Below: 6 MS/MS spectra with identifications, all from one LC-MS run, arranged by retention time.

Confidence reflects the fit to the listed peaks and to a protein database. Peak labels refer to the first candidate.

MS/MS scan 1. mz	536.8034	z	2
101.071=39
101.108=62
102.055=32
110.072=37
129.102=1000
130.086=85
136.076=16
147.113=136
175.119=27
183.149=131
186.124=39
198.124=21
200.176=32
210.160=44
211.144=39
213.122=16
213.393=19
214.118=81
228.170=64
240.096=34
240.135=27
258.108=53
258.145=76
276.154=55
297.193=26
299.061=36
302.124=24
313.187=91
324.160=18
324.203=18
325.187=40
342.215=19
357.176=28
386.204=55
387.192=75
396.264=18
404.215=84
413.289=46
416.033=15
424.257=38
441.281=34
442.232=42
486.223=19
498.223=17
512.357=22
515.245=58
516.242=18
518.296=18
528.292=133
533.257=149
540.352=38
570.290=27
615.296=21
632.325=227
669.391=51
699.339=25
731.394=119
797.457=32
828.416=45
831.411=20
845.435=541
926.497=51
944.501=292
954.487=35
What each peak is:
147.113: y1
276.154: y2
404.215: y3
533.257: y4
632.325: y5
731.394: y6
845.435: y7
944.501: y8
228.170: b2
342.215: b3
441.281: b4
540.352: b5
669.391: b6
797.457: b7
926.497: b8
129.102: y1-H2O
130.086: y1-NH3
258.145: y2-H2O
386.204: y3-H2O
387.192: y3-NH3
515.245: y4-H2O
615.296: y5-NH3
828.416: y7-NH3
210.160: b2-H2O
211.144: b2-NH3
324.203: b3-H2O
325.187: b3-NH3
424.257: b4-NH3
101.108: a1
200.176: a2
413.289: a4
512.357: a5
528.292: p-NH3 2+
186.124: VN-CO internal
214.118: VN internal
240.096: EQ-H2O internal
258.108: EQ internal
313.187: VNV internal
357.176: VEQ internal
442.232: NVVE internal
101.071: imm Q
102.055: imm E
Sequences that fit:
- KVNVVEQEK	99%
Theoretical neutral mass: 1071.5924 Da

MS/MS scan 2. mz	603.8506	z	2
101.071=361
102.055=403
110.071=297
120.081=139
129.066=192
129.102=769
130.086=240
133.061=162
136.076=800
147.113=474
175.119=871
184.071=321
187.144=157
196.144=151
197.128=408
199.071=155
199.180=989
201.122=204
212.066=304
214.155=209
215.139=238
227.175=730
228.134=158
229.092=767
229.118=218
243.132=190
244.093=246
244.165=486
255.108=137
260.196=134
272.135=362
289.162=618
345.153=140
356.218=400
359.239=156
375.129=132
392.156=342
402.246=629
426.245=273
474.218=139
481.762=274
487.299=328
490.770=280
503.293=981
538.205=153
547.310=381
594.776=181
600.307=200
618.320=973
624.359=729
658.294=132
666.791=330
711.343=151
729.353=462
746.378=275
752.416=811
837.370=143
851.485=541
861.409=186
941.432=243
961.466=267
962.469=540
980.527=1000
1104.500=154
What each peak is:
175.119: y1
359.239: y3
487.299: y4
624.359: y5
752.416: y6
851.485: y7
426.245: y7 2+
980.527: y8
490.770: y8 2+
547.310: y9 2+
227.175: b2
356.218: b3
481.762: y8-H2O 2+
199.180: a2
101.071: imm Q
102.055: imm E
110.071: imm H
Sequences that fit:
- LLEVQHQALR	99%
Theoretical neutral mass: 1205.6881 Da

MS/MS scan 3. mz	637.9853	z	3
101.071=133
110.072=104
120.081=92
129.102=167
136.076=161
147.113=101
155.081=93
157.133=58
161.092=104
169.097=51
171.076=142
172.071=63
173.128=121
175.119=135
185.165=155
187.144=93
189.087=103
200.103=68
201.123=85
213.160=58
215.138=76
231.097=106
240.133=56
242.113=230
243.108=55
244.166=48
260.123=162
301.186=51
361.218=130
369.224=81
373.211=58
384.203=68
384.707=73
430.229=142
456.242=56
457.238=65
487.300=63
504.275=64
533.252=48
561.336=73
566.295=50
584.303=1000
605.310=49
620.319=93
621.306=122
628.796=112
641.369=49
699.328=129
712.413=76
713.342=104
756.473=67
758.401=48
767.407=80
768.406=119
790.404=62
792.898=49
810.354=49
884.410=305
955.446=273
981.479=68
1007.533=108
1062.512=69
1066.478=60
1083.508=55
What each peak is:
147.113: y1
430.229: y4
584.303: y6
699.328: y7
884.410: y9
955.446: y10
1083.508: y11
189.087: b2
260.123: b3
373.211: b4
758.401: b8
129.102: y1-H2O
566.295: y6-H2O
1066.478: y11-NH3
533.252: y11-H2O 2+
171.076: b2-H2O
242.113: b3-H2O
456.242: b5-H2O
161.092: a2
155.081: PG internal
172.071: GN internal
187.144: IT-CO internal
200.103: AQ internal
215.138: IT internal
243.108: GNA internal
101.071: imm Q
Sequences that fit:
- TSAITLGNAQAGQDPGPGEK	99%
Theoretical neutral mass: 1910.9334 Da

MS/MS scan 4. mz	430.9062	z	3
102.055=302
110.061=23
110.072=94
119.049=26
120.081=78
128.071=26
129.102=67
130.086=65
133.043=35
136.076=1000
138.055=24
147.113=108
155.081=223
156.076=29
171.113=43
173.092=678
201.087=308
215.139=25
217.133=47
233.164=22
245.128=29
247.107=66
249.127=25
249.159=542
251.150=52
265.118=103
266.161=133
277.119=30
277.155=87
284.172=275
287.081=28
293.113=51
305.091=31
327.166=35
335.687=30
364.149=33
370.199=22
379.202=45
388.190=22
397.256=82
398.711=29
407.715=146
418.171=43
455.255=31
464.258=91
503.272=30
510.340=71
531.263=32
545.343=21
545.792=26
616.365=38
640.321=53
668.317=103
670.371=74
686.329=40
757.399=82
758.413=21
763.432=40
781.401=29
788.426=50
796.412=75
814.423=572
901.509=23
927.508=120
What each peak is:
147.113: y1
545.343: y4
788.426: y6
901.509: y7
129.102: y1-H2O
130.086: y1-NH3
233.164: a2
102.055: imm E
120.081: imm F
Sequences that fit:
- IFEINEERLK	90%
Theoretical neutral mass: 1289.6980 Da
Likely co-fragmented peptide: AEYLGSC(+57.02)LLHK (3+, m/z 430.89): b2 201.087, y2 284.172, b3 364.149, y3 397.256, y4 510.340, y5 670.371, y6 757.399, y7 814.423, y8 927.508

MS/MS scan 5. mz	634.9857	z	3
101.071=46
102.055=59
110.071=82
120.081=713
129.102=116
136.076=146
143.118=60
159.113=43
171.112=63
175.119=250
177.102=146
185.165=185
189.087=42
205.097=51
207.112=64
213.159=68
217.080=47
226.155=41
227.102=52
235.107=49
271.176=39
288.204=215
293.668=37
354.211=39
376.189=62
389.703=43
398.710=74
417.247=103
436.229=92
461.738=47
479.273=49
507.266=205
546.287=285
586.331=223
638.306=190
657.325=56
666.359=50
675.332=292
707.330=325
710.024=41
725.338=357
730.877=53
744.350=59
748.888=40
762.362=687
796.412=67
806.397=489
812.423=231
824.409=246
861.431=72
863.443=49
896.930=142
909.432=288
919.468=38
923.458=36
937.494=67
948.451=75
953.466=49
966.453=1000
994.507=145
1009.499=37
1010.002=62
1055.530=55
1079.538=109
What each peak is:
175.119: y1
288.204: y2
417.247: y3
546.287: y4
675.332: y5
762.362: y6
909.432: y7
966.453: y8
1079.538: y9
171.112: b2
436.229: b4
507.266: b5
638.306: b6
725.338: b7
824.409: b8
937.494: b9
994.507: b10
657.325: y5-H2O
744.350: y6-H2O
948.451: y8-H2O
707.330: b7-H2O
806.397: b8-H2O
143.118: a2
271.176: a3
479.273: a5
796.412: a8
177.102: GF-CO internal
185.165: VI-CO internal
189.087: SE-CO internal
205.097: GF internal
207.112: FS-CO internal
213.159: VI internal
217.080: SE internal
235.107: FS internal
101.071: imm Q
102.055: imm E
110.071: imm H
120.081: imm F
Sequences that fit:
- AVQHAMSVIGFSEEEIR	99%
Theoretical neutral mass: 1901.9305 Da

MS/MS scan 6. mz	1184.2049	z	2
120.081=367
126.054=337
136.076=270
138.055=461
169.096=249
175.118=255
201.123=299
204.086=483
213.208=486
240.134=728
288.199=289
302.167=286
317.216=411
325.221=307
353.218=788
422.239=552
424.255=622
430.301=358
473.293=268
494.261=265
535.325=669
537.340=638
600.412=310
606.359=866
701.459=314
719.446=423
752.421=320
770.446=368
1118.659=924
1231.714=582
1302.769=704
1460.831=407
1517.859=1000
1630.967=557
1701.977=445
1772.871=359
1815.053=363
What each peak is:
317.216: y3
430.301: y4
600.412: y6
701.459: y7
1118.659: y12
1231.714: y13
1302.769: y14
1460.831: y16
1517.859: y17
1630.967: y18
1701.977: y19
1815.053: y20
201.123: b2
535.325: b6-H2O
719.446: b8-H2O
169.096: PA internal
240.134: PAA internal
353.218: IPAA internal
424.255: PAALA internal
537.340: PAALAL internal
120.081: imm F
Sequences that fit:
- LSIPAALALGSAALGAAFATGLLLGK	90%
Theoretical neutral mass: 2366.3937 Da

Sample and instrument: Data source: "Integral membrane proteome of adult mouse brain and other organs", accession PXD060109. The biological source of the sample is Mus musculus. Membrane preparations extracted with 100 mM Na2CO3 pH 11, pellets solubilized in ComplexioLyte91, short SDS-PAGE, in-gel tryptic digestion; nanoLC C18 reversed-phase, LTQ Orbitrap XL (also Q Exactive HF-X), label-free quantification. The sample: genotype: wild type; material: intestine; extract: integral membrane fraction (carbonate-extracted); time: adult. Enzymatic digestion was performed using trypsin.